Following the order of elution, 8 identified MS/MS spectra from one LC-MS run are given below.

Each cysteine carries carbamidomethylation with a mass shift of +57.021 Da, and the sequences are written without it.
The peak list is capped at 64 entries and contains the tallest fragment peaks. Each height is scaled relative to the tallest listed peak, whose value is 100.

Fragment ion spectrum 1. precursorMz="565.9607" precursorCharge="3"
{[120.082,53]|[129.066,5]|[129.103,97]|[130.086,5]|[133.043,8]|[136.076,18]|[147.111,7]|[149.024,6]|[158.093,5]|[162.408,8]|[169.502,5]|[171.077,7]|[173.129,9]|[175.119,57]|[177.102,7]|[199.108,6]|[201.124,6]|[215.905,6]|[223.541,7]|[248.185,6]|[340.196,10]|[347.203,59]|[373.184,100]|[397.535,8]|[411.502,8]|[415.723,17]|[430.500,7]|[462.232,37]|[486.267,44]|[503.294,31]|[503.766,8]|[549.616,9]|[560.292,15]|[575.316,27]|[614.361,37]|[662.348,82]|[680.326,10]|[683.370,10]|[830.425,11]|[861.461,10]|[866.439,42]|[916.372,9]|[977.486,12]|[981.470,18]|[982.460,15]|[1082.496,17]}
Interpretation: RTDIKTDGFSLDTAR - almost certain, 99%
Organism: Salmo salar | Observed mass: 1694.860 Da | Order not shown by the fragments: R1-D3, G8-F9, T13-A14
Ion assignments:
- 120.08: immonium F
- 158.09: y1-NH3
- 173.13: int(SL-CO)
- 175.12: y1
- 201.12: int(SL)
- 347.20: y3
- 373.18: b3
- 415.72: b7++
- 462.23: y4
- 486.27: b4
- 575.32: y5
- 614.36: b5
- 662.35: y6
- 866.44: y8
- 981.47: y9

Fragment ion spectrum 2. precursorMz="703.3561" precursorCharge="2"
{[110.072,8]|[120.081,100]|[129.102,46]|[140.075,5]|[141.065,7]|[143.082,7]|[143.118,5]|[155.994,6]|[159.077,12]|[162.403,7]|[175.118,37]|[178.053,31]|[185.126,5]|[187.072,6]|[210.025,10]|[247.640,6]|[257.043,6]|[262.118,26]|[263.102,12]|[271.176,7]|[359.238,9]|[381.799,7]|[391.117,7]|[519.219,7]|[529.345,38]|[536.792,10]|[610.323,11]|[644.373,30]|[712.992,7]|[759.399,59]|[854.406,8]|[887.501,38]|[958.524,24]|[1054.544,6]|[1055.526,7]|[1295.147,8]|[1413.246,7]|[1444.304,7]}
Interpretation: ADFNAKDDAVALR - almost certain, 99%
Organism: Salmo salar | Observed mass: 1404.698 Da | Order not shown by the fragments: A1-D2, A9-V10, A11-L12
Ion assignments:
- 120.08: immonium F
- 159.08: a2
- 175.12: y1
- 185.13: int(AL)
- 187.07: b2
- 262.12: int(FN)
- 263.10: int(DF)
- 271.18: y2-NH3
- 359.24: y3
- 519.22: b5
- 529.35: y5
- 536.79: y10++
- 610.32: y11++
- 644.37: y6
- 759.40: y7
- 887.50: y8
- 958.52: y9

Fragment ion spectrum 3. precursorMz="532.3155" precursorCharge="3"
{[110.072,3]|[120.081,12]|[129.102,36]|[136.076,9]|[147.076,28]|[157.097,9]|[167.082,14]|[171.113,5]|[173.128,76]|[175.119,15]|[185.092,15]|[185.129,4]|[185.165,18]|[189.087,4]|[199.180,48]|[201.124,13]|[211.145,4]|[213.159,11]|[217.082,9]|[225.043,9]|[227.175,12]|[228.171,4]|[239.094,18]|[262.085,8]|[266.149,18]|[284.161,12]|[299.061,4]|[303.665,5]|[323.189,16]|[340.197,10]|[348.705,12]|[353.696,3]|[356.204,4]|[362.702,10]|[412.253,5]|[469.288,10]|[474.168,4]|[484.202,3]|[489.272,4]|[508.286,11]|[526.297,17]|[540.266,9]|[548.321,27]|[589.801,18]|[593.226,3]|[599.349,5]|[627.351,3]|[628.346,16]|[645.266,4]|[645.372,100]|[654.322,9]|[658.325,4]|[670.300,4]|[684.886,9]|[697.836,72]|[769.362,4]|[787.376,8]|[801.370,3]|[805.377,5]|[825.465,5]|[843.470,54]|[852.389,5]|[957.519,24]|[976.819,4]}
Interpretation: LLPSVKNPTPPLYR - highly likely, 90%
Observed mass: 1593.925 Da | Order not shown by the fragments: P3-K6, P8-T9, P11-Y13
Ion assignments:
- 136.08: immonium Y
- 175.12: y1
- 199.18: a2
- 227.18: b2
- 266.15: y4-NH3++
- 284.16: int(PSV)
- 323.19: y5++
- 340.20: int(KNP)
- 412.25: int(PSVK)
- 526.30: int(PSVKN)
- 548.32: y4
- 627.35: y11-H2O++
- 628.35: y5-NH3
- 645.37: y5
- 684.89: y12++
- 825.47: y7-H2O
- 843.47: y7
- 957.52: y8

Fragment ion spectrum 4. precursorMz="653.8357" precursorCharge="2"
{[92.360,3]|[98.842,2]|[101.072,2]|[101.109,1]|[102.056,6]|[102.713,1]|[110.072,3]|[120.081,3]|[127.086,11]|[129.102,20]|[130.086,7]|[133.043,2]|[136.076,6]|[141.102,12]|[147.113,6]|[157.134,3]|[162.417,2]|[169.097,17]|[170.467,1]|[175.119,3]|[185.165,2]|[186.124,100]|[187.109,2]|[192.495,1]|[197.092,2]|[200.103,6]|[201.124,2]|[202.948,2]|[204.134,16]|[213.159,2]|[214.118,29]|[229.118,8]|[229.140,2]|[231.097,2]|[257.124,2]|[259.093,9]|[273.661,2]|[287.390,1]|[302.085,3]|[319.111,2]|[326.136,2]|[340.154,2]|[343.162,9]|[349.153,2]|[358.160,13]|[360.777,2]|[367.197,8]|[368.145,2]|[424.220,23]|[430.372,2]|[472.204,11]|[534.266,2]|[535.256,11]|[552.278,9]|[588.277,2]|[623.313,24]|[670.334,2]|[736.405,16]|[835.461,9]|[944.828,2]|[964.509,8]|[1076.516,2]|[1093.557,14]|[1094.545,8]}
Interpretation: NVEEVIAQGYGK - almost certain, 99%
Observed mass: 1305.657 Da | Order not shown by the fragments: N1-V2
Ion assignments:
- 101.07: immonium Q
- 102.06: immonium E
- 129.10: y1-H2O
- 130.09: y1-NH3
- 136.08: immonium Y
- 147.11: y1
- 185.17: int(VI-CO)
- 186.12: a2
- 187.11: y2-NH3
- 197.09: b2-NH3
- 200.10: int(AQ)
- 201.12: int(VE-CO)
- 204.13: y2
- 213.16: int(VI)
- 214.12: b2
- 229.12: int(VE)
- 231.10: int(EE-CO)
- 257.12: int(AQG)
- 259.09: int(EE)
- 326.14: b3-NH3
- 343.16: b3
- 349.15: int(QGY)
- 358.16: int(VEE)
- 367.20: y3
- 424.22: y4
- 472.20: b4
- 535.26: y5-NH3
- 552.28: y5
- 623.31: y6
- 736.41: y7
- 835.46: y8
- 964.51: y9
- 1076.52: y10-NH3
- 1093.56: y10

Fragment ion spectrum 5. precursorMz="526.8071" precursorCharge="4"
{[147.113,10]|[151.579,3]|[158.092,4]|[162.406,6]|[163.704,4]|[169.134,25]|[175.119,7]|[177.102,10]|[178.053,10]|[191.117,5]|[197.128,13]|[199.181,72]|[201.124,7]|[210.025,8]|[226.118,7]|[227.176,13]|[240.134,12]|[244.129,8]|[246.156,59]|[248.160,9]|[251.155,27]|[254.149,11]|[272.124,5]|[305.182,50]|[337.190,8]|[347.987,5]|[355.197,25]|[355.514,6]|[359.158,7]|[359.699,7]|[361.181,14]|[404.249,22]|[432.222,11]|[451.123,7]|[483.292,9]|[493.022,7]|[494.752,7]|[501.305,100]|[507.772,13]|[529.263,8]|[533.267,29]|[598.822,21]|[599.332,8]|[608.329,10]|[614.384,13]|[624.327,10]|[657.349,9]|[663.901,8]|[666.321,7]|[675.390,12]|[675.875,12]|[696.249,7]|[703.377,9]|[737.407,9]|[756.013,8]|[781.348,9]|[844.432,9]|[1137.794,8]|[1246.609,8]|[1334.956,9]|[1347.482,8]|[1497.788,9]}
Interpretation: LIDKDGIHDLEKLIPVGTK - highly likely, 90%
Organism: Salmo salar | Observed mass: 2103.199 Da | Order not shown by the fragments: D3-I7, H8-L13
Ion assignments:
- 147.11: y1
- 169.13: int(PV-CO)
- 197.13: int(PV)
- 199.18: a2
- 227.18: b2
- 244.13: int(DK)
- 248.16: y2
- 251.16: y5++
- 254.15: int(PVG)
- 305.18: y3
- 355.20: int(PVGT)
- 359.16: int(DKD)
- 404.25: y4
- 483.29: y5-H2O
- 501.31: y5
- 614.38: y6
- 624.33: b6-H2O
- 675.39: y12++

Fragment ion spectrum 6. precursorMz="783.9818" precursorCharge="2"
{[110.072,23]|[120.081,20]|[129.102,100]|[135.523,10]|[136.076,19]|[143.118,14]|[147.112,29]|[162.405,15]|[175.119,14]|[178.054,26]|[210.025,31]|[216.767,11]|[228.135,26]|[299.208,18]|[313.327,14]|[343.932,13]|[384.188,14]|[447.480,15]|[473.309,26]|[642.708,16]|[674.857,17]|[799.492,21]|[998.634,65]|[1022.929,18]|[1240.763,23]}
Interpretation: GLGVEIAKNVILGGVK - highly likely, 90%
Observed mass: 1565.949 Da | Order not shown by the fragments: G1-G3, E5-I6, A7-K8, N9-I11, L12-V15
Ion assignments:
- 129.10: y1-H2O
- 143.12: a2
- 147.11: y1
- 228.14: b3
- 473.31: y5
- 799.49: y8
- 998.63: y10
- 1240.76: y12

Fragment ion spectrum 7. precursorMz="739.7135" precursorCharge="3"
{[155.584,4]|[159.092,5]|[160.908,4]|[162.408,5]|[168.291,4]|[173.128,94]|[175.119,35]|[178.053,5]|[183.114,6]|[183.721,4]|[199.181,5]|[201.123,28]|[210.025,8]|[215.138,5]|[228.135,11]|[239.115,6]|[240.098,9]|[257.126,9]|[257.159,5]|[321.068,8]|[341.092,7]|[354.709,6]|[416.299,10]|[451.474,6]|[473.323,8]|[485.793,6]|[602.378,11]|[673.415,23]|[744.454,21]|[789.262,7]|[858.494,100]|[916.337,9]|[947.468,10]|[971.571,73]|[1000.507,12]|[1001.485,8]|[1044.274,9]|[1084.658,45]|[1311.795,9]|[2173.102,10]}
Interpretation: TVQQCCENILLNAAWLKR - almost certain, 99%
Observed mass: 2216.119 Da | Order not shown by the fragments: T1-V2, Q3-E7, N8-I9, L16-K17
Ion assignments:
- 159.09: immonium W
- 173.13: a2
- 175.12: y1
- 183.11: b2-H2O
- 201.12: b2
- 228.14: int(VQ)
- 257.13: int(QQ)
- 321.07: int(CC)
- 416.30: y3
- 602.38: y4
- 673.42: y5
- 744.45: y6
- 858.49: y7
- 971.57: y8
- 1000.51: y16-NH3++
- 1084.66: y9
- 1311.80: y11

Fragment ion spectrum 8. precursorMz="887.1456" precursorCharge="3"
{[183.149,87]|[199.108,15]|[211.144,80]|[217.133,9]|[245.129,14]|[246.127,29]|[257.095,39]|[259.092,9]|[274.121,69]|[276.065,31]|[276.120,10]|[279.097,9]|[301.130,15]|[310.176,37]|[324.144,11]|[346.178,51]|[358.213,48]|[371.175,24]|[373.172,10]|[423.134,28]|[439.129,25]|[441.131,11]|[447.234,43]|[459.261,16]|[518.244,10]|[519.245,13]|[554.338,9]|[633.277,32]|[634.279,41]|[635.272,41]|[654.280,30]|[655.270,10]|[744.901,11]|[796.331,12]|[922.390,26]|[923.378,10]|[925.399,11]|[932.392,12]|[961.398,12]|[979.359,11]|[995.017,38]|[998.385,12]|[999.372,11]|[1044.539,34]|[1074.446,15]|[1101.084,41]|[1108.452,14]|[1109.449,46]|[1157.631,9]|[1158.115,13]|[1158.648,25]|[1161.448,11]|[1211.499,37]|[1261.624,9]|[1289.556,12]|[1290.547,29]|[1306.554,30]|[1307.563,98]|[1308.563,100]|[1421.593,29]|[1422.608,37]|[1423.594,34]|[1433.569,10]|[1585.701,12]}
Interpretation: TPFLLVGTQVDLRDDSNTVEKLAK - highly likely, 90%
Organism: Salmo salar | Observed mass: 2658.415 Da | Order not shown by the fragments: T1-P2, G7-D11, L12-K24
Ion assignments:
- 199.11: b2
- 346.18: b3
- 459.26: b4
- 554.34: b5-H2O
- 744.90: y13++
- 995.02: y18++
- 1044.54: y19++
- 1101.08: y20++
- 1157.63: y21++

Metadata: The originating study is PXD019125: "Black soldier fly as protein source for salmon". The material is from Salmo salar. The study tested how diets with graded levels of black soldier fly larvae meal or paste, replacing part of the protein of a fishmeal and plant protein control diet, affect gut health, immune response and the skin mucus proteome of pre-smolt Atlantic salmon. Seven diets (two controls, three larvae meal levels, two larvae paste levels) were fed to triplicate tanks for seven weeks, and skin mucus from three fish per diet was analysed by label-free proteomics. Sample details: material: skin mucus; time: 7 weeks of feeding. Peptides were produced with trypsin as the protease. Instrument: Q Exactive (fragmentation by HCD).